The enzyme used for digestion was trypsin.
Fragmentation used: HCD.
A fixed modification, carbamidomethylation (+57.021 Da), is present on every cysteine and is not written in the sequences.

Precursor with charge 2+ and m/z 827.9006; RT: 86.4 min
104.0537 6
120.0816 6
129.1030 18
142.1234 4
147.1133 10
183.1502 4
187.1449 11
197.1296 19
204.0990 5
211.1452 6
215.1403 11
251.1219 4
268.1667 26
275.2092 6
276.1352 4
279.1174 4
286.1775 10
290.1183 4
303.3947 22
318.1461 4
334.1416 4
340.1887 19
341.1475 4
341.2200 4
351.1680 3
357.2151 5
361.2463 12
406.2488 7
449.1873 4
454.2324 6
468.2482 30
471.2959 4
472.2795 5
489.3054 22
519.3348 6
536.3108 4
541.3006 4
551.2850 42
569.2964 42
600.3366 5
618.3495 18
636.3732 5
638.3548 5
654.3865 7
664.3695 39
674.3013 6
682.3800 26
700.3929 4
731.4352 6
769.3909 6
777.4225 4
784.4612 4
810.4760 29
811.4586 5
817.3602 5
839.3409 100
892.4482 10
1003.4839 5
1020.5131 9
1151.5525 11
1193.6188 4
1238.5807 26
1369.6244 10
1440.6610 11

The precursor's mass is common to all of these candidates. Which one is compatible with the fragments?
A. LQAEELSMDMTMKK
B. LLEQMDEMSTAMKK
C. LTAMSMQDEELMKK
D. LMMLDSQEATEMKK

Option C: LTAMSMQDEELMKK.

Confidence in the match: high, 99%
Assigned peaks: y1 = 147.1133 | y2 = 275.2092 | y3 = 406.2488 | y4 = 519.3348 | y6 = 777.4225 | y7 = 892.4482 | y8 = 1020.5131 | y9 = 1151.5525 | y10 = 1238.5807 | y11 = 1369.6244 | y12 = 1440.6610 | b2 = 215.1403 | b3 = 286.1775 | y1-H2O = 129.1030 | y8-NH3 = 1003.4839 | b2-H2O = 197.1296 | b3-H2O = 268.1667 | a2 = 187.1449 | internal AMS = 290.1183 | imm(M) = 104.0537